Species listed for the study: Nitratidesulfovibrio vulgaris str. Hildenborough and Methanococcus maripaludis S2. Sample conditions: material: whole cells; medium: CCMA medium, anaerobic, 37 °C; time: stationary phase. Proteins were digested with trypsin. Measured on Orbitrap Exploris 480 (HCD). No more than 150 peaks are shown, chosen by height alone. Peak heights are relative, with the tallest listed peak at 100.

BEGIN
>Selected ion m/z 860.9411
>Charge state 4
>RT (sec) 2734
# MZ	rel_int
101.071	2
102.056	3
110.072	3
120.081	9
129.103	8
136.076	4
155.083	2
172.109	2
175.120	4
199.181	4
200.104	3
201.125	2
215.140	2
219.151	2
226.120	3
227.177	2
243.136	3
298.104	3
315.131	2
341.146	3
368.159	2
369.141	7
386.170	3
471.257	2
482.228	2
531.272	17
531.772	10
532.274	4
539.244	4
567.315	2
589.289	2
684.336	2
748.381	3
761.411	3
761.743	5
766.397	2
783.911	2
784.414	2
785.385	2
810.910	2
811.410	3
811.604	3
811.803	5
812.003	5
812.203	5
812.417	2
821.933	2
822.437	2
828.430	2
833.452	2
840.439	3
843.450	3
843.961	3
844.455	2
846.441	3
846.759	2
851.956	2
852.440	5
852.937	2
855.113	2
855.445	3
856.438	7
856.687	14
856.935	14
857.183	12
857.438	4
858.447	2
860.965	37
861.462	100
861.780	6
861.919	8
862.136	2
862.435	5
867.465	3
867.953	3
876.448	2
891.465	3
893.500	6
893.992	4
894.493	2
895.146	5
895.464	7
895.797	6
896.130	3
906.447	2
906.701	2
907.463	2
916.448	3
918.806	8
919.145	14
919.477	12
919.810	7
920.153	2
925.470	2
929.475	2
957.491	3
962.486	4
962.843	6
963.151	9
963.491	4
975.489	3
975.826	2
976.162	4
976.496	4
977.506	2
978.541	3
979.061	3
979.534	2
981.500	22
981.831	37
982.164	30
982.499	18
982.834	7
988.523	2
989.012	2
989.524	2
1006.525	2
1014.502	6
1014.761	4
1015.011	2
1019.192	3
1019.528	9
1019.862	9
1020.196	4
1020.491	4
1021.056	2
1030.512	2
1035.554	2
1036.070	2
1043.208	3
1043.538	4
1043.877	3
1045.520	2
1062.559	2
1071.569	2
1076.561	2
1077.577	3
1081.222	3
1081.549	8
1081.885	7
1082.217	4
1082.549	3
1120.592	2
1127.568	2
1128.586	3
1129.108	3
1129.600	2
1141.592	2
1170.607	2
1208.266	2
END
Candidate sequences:
* QADALGMATANDLIGPVRDILEDHGIRYMER (confidence 90%)
PTMs: none; Formula: C146H238N44O48S2; Precursor mass error: +10.9 ppm; Share of listed intensity explained: 43%; Backbone bonds with an ion: 12 of 30; Protein: Universal stress protein family (DVU_0006, Q72G54); Position in protein: 68-98; Organism: Nitratidesulfovibrio vulgaris; Precursor neutral mass: 3439.735 Da; Order not shown by the fragments: Q1-A2, T9-D12, L13-D19, I20-D23, H24-G25, I26-E30
Ion assignments:
* 101.071 = a1
* 102.056 = Imm-E
* 110.072 = Imm-H
* 136.076 = Imm-Y
* 172.109 = a2
* 175.120 = y1
* 200.104 = b2
* 298.104 = b3-17
* 315.131 = b3
* 368.159 = b4-18
* 369.141 = b4-17
* 386.170 = b4
* 482.228 = b5-17
* 531.272 = y8^2+
* 531.772 = y8^2+ 13C
* 532.274 = y8^2+ 13C2
* 539.244 = b6-17
* 761.411 = y19^3+
* 761.743 = y19^3+ 13C
* 766.397 = y12^2+
* 856.438 = p-18^4+
* 856.687 = p-17^4+
* 856.935 = p-17^4+ 13C
* 857.183 = p-17^4+ 13C2
* 857.438 = p-17^4+ 13C3
* 867.465 = y6
* 895.146 = y23^3+
* 907.463 = y7-17
* 918.806 = y24^3+
* 919.145 = y24^3+ 13C
* 919.477 = y24^3+ 13C2
* 919.810 = y24^3+ 13C3
* 962.486 = y25^3+
* 981.500 = y26^3+
* 981.831 = y26^3+ 13C
* 982.164 = y26^3+ 13C2
* 982.499 = y26^3+ 13C3
* 1019.192 = y27^3+
* 1019.528 = y17-18^2+
* 1076.561 = y18-17^2+
* 1081.222 = y29^3+
* 1081.549 = y29^3+ 13C
* 1081.885 = y29^3+ 13C2
* 1082.217 = y29^3+ 13C3
* 1141.592 = y19^2+